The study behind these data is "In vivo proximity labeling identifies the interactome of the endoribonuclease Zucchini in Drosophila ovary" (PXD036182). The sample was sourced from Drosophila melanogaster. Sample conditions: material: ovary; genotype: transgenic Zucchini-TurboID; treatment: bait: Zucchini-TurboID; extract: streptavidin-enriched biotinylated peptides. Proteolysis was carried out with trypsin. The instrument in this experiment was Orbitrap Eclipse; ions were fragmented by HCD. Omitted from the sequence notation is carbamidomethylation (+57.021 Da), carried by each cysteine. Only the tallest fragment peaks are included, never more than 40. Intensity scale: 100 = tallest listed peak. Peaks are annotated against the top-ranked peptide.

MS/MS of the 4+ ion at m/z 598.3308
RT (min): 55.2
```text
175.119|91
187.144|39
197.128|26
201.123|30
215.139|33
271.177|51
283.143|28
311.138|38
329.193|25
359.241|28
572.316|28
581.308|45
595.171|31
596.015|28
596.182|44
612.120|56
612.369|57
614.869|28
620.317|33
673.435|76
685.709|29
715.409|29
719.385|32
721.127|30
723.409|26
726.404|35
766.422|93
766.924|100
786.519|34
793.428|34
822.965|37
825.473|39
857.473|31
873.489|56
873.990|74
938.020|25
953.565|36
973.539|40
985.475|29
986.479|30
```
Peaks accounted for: y13^2+i 766.924; y13^2 766.422; y1 175.119; y15^2+i 873.990; y15^2 873.489; y7 825.473; y14^2 822.965; y8 953.565; y6 726.404; y10^2 614.869; y3 329.193
Matches:
1) FGIQAQTISTDFKKVFHIGPR, fairly confident, 90%
Chemical formula: C111H172N30O29
Matched intensity: 37%
Protein match: Proteasome subunit beta type-3 (Prosbeta3, Q9XYN7)
Position in protein: 28-48
Observed mass: 2389.294 Da
Order not shown by the fragments: F1-Q6, S9-D11, F12-K13, F16-I18, G19-P20